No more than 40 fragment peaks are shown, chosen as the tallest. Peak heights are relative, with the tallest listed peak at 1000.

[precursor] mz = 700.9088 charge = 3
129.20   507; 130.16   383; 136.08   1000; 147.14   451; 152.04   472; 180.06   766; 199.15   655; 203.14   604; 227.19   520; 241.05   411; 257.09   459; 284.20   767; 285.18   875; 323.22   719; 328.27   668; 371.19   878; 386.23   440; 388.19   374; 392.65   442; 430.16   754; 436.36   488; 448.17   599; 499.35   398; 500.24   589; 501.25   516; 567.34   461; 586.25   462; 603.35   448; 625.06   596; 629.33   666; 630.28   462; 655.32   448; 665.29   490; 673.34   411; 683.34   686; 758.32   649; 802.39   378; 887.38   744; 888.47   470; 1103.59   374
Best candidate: unidentified

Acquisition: Species of origin: Mus musculus. The mass spectrometer used for acquisition was Orbitrap Fusion Lumos. Low-resolution MS/MS; allow 0.5 m/z on fragment masses.